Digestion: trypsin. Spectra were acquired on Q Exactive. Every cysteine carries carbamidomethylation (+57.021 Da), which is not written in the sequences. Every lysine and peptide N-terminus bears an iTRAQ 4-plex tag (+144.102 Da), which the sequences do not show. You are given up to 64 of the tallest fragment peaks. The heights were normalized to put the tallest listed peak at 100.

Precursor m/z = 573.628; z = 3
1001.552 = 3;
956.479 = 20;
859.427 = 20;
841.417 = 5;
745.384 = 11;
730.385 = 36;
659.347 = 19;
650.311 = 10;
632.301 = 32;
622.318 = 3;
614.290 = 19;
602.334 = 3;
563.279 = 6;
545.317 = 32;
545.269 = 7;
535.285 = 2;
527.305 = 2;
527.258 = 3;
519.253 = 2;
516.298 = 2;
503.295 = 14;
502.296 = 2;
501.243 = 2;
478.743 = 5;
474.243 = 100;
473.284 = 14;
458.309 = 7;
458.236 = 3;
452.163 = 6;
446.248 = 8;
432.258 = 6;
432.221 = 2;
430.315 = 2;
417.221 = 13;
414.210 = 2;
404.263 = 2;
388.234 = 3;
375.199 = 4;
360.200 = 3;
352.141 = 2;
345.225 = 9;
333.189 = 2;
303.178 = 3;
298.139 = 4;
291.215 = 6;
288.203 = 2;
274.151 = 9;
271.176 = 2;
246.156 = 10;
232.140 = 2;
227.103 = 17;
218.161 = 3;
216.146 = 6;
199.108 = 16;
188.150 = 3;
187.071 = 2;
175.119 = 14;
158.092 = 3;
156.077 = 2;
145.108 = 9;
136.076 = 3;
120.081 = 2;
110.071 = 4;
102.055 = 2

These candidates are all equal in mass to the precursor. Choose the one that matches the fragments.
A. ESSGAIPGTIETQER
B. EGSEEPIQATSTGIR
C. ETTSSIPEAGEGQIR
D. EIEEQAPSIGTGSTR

Option: C; peptide: ETTSSIPEAGEGQIR. In terms of matched b and y ions, the counts are 3 for A, 5 for B, 14 for C and 2 for D.

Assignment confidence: confident, 99%
Ions assigned: 175.119 is y1, 288.203 is y2, 473.284 is y4, 659.347 is y6, 730.385 is y7, 859.427 is y8, 956.479 is y9, 478.743 is y9(2+), 535.285 is y10(2+), 622.318 is y12(2+), 274.151 is b1, 375.199 is b2, 563.279 is b4, 650.311 is b5, 158.092 is y1-NH3, 271.176 is y2-NH3, 841.417 is y8-H2O, 458.236 is b3-H2O, 545.269 is b4-H2O, 632.301 is b5-H2O, 745.384 is b6-H2O, 246.156 is a1, 187.071 is int. GE, 199.108 is int. PE-CO, 227.103 is int. PE, 298.139 is int. PEA, 102.055 is imm(E), 145.108 is cleaved tag